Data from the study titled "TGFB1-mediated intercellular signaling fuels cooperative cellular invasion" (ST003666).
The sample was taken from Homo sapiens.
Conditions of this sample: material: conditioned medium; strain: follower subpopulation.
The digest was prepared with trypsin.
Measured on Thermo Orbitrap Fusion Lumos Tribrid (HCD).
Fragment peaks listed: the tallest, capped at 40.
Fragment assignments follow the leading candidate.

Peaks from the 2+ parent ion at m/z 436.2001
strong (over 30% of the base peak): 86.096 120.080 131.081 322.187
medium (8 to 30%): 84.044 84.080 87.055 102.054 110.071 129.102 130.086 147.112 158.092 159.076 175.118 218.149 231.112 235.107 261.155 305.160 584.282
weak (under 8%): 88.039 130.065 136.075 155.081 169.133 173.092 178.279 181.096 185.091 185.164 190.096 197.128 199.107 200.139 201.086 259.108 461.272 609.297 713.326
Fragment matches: 84.044 [E-H2O immonium], 88.039 [D immonium], 102.054 [E immonium], 120.080 [F immonium], 131.081 [a(2)], 158.092 [y(1)-NH3], 159.076 [b(2)], 173.092 [int AE-CO], 175.118 [y(1)], 201.086 [int AE], 305.160 [y(2)-NH3], 322.187 [y(2)], 584.282 [y(4)], 713.326 [y(5)]
Top candidate: SAEFDFR (fairly confident, 95%)
Modifications: none | Molecular formula: C39H54N10O13 | Share of listed intensity explained: 60% | Bond coverage: 4 of 6 | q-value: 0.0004 | Protein: Vitamin K-dependent protein S (PROS1, P07225) | Residues: 324-330 | Organism: Homo sapiens | Neutral mass: 870.386 Da | Residues whose order the peaks leave open: S1-A2, F4-D5